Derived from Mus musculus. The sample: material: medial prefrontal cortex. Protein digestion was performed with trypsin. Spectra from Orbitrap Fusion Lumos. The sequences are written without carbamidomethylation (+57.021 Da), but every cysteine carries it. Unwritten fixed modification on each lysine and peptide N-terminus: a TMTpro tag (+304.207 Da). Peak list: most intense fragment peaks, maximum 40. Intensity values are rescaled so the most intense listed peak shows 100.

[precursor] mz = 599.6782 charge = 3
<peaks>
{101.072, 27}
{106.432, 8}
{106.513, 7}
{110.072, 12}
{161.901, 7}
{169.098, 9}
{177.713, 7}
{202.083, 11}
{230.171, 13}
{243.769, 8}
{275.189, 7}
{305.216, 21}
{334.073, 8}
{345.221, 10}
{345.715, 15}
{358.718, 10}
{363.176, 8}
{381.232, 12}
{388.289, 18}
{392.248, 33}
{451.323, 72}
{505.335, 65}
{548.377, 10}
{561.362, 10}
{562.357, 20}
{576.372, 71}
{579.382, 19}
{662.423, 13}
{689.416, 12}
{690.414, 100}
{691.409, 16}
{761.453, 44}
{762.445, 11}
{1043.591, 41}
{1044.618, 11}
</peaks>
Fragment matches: 451.323 = y1, 579.382 = y2, 392.248 = b1, 505.335 = b2, 576.372 = b3, 690.414 = b4, 761.453 = b5, 562.357 = y2-NH3, 345.715 = y3-NH3++, 548.377 = a3, 662.423 = a4, 202.083 = internal SN, 101.072 = imm. Q, 305.216 = intact tag
Interpretation: SLANAQSNQQK
Confidence: confident
Error: +5.0 ppm; Matched intensity: 68%; Bond coverage: 7 of 10; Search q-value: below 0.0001; Protein: GPN-loop GTPase 1 (Gpn1, Q8VCE2); Organism: Mus musculus; Order not shown by the fragments: Q6-Q9